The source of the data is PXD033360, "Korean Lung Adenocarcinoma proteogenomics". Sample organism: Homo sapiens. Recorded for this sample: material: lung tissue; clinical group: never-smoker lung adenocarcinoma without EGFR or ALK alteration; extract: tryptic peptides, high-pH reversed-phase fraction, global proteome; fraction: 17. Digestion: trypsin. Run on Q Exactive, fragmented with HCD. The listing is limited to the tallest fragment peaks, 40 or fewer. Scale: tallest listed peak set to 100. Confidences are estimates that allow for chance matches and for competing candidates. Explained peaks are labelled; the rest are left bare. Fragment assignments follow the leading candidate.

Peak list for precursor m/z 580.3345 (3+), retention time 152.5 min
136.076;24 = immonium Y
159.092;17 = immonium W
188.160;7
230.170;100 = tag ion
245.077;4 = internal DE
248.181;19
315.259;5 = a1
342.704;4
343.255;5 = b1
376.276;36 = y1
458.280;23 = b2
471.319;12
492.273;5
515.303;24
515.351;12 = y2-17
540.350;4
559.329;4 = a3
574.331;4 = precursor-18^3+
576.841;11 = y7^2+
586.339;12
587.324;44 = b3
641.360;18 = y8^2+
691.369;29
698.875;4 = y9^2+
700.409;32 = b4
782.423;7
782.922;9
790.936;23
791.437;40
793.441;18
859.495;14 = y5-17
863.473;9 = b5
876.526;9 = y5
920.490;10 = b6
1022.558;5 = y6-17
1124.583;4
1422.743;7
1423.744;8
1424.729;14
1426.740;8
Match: [TMT6plex]-LDELYGTWRK[TMT6plex]
Reliability: almost certain, 99%
Modifications: a TMT 6/10/11-plex tag on the N-terminus and a TMT 6/10/11-plex tag on K10 | Calculated mass: 1737.9820 Da | Bond coverage: 7 of 9